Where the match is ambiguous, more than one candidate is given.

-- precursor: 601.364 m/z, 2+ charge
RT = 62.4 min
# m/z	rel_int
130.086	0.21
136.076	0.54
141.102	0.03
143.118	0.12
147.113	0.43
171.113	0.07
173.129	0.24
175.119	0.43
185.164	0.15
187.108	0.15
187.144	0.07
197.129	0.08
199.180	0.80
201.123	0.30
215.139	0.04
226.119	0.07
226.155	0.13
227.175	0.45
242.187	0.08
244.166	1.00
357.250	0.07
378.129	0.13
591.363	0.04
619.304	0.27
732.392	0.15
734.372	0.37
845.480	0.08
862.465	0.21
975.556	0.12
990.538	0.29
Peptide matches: {"IIIKN[Deamidated]FDIPK": 0.95}
PTMs: deamidation on N5 | Molecular formula: C58H96N12O15 | Theoretical neutral mass: 1200.7118 Da | Matched intensity: 57% | Measured neutral mass: 1200.713 Da
Ions assigned:
244.166: y2
199.180: a2
227.175: b2
147.113: y1
734.372: y6
862.465: y7
130.086: y1-NH3
226.155: y2-H2O
378.129: internal-N[Deamidated]FD
975.556: y8
845.480: b7
242.187: internal-IK
357.250: y3

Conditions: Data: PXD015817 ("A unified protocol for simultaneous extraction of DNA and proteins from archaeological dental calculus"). Taxon: Homo sapiens. Experimental condition: material: archaeological dental calculus. The peptides result from digestion with trypsin. Acquisition was done on Q Exactive.